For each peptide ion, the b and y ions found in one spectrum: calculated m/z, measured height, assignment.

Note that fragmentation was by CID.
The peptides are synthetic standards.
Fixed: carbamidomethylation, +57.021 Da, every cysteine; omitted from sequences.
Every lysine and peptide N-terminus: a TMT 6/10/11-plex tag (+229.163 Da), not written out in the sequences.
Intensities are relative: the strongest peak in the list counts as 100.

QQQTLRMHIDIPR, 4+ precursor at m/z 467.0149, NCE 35
175.12 2 y1
272.17 7 y2
307.19 8 y5++
358.23 5 b1
375.72 4 y6++
384.22 1 y9+++
385.26 18 y3
418.23 6 b8+++
441.24 4 y7++
455.93 7 b9+++
486.29 5 b2
492.79 4 b6++
494.27 20 b10+++
500.28 34 y4
503.28 2 y12+++
519.29 3 y8++
531.96 3 b11+++
558.31 11 b7++
564.31 2 b12+++
575.83 9 y9++
613.37 16 y5
614.35 6 b3
626.84 100 b8++
690.38 3 y11++
740.90 2 b10++

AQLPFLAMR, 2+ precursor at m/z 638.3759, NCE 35
245.64 5 y4++
301.21 32 b1
306.16 5 y2
319.18 4 y5++
367.70 5 y6++
377.20 33 y3
424.25 5 y7++
429.27 73 b2
488.28 7 y8++
490.28 21 y4
542.35 100 b3
734.40 98 y6
786.47 81 b5
847.49 41 y7
899.56 66 b6
970.59 60 b7
975.54 47 y8
1101.63 38 b8

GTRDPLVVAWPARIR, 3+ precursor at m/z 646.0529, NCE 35
272.67 6 b3++
287.19 6 b1
288.20 6 y2
306.70 9 y5++
330.19 55 b4++
378.71 2 b5++
388.24 6 b2
399.74 21 y6++
435.26 15 y7++
444.30 2 y3
484.79 30 y8++
515.34 6 y4
534.33 40 y9++
544.34 11 b3
569.84 100 b9++
590.87 4 y10++
612.39 83 y5
639.40 85 y11++
659.37 47 b4
662.88 38 b10++
696.91 11 y12++
711.41 4 b11++
746.93 6 b12++
756.42 4 b5
774.96 6 y13++
798.47 23 y6
824.98 30 b13++
825.48 19 y14++
869.50 21 b6
881.52 57 b14++
968.57 15 b7
1067.64 6 b8
1138.68 15 b9
1277.78 9 y11
1324.76 6 b10

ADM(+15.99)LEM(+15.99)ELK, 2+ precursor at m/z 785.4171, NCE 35
301.21 16 b1
376.28 46 y1
416.23 100 b2
447.74 4 y5++
489.36 49 y2
504.29 1 y6++
563.27 11 b3
618.40 14 y3
676.35 16 b4
765.44 30 y4
805.40 34 b5
894.48 14 y5
952.43 6 b6
1007.56 16 y6
1081.47 38 b7
1154.60 65 y7
1194.56 37 b8
1269.63 10 y8

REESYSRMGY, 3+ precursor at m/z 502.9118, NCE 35
182.08 19 y1
193.64 19 b1++
239.10 12 y2
258.16 19 b2++
322.68 62 b3++
366.20 19 b4++
370.14 6 y3
388.67 6 y6++
432.19 6 y7++
447.73 25 b5++
491.25 31 b6++
496.71 69 y8++
526.24 6 y4
561.23 100 y9++
613.28 75 y5
663.33 12 b9++
776.34 31 y6
863.37 44 y7
992.41 6 y8